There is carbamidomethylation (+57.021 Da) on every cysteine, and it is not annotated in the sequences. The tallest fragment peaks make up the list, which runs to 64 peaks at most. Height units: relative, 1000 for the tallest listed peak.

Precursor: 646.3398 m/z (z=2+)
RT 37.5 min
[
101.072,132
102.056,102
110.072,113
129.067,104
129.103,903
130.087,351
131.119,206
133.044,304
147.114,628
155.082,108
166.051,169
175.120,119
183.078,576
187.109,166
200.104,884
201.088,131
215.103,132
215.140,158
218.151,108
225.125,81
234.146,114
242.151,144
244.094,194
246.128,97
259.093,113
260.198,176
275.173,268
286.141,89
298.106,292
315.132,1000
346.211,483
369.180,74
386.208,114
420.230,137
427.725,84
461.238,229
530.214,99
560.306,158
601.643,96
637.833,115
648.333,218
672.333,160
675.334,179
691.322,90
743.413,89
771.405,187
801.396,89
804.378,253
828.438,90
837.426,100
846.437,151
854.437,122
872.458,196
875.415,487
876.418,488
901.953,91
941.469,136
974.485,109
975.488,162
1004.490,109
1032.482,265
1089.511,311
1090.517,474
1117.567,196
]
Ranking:
#1 RLEEGSVTCIK (very high)
Calculated monoisotopic mass: 1290.6602 Da
Explained intensity: 33%
Cleavages seen: 5 of 10
Protein: 3-hydroxy-3-methylglutaryl-coenzyme A reductase 1 (HMG1, A0A1D8PD39)
Order not fixed by the main ion series: R1-S6
Peaks accounted for: 102.056 imm(E) | 129.103 y1-H2O | 130.087 y1-NH3 | 133.044 imm(C(cam)) | 147.114 y1 | 260.198 y2 | 386.208 b7++ | 420.230 y3 | 427.725 b8-H2O++ | 637.833 precursor-NH3++ | 672.333 b6 | 743.413 a7 | 771.405 b7 | 854.437 b8-H2O | 872.458 b8 | 876.418 y8-NH3 | 1004.490 a9 | 1032.482 b9 | 1117.567 y10-H2O

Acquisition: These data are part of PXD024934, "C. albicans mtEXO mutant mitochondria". Sample from Candida albicans. The sample: material: isolated mitochondria; extract: FASP trypsin digest. enzyme=trypsin. Instrument: LTQ Orbitrap Elite (fragmentation by HCD).